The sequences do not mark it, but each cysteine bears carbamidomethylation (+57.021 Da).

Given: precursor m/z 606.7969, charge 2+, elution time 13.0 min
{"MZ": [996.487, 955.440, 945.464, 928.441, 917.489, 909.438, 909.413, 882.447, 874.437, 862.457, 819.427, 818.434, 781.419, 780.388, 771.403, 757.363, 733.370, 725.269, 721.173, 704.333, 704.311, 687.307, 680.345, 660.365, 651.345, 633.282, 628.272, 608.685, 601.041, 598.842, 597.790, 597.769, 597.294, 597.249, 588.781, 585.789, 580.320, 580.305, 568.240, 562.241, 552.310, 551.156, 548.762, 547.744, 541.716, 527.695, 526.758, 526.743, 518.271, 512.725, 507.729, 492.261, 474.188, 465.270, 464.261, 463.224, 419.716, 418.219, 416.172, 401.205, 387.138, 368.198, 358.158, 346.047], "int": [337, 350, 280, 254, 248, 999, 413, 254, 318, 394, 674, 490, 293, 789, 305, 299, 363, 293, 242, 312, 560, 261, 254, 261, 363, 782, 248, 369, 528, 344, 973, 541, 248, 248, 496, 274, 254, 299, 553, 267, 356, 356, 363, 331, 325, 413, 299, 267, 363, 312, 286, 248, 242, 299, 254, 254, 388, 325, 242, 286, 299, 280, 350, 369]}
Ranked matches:
1. (pyro)-QRQLAAEEER (high)
Formula: C49H81N17O19
Theoretical neutral mass: 1211.5895 Da
Explained intensity: 28%
Precursor neutral mass: 1211.579 Da
Peak identities: a3 368.198; y3-NH3 416.172; b4-NH3 492.261; y4 562.241; b5 580.320; p-H2O++ 597.790; y5 633.282; b6 651.345; y6-NH3 687.307; y6 704.311; b7 780.388; b8 909.438; y8-NH3 928.441; y8 945.464

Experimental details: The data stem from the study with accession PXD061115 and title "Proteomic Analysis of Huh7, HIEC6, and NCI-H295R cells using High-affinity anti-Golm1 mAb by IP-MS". The sample analysed here came from Homo sapiens. Recorded for this sample: strain: HIEC-6; treatment: anti-Golm1 (GP73) antibody pull-down; extract: immunoprecipitation. Enzyme used for proteolysis: trypsin. Instrument: Bruker Daltonics timsTOF series.